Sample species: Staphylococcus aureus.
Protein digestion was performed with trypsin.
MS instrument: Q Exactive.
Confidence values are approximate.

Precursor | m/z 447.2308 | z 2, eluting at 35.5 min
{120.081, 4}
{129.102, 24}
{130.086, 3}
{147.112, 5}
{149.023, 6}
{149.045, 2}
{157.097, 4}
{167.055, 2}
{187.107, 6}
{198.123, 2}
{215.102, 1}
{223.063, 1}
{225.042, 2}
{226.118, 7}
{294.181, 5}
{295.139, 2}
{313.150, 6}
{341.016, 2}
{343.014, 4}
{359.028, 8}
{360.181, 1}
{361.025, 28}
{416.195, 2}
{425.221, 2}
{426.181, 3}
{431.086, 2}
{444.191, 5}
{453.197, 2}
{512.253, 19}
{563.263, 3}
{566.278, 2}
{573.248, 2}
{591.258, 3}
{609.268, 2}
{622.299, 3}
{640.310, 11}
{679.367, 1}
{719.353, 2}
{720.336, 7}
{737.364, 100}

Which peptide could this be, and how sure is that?
GVPQSMFK
Match probability: 99%

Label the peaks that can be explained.
120.081: Imm-F, 129.102: a2, 130.086: y1-NH3, 147.112: y1, 157.097: b2, 198.123: PQ-CO internal, 226.118: PQ internal, 294.181: y2, 295.139: PQS-H2O internal, 313.150: PQS internal, 360.181: y6-H2O²⁺, 425.221: y3, 444.191: PQSM internal, 512.253: y4, 591.258: PQSMF internal, 622.299: y5-H2O, 640.310: y5, 719.353: y6-H2O, 720.336: y6-NH3, 737.364: y6

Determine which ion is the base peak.
The ion at m/z 737.364 is y6, corresponding to the last 6 residues (PQSMFK), charge 1+.

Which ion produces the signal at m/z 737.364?
The signal at m/z 737.364 is annotated y6: the last 6 residues (PQSMFK), charge 1+.

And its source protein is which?
Poly(ribitol-phosphate) beta-N-acetylglucosaminyltransferase TarS (tarS, A0A0H3JPC6), residues 128 to 135.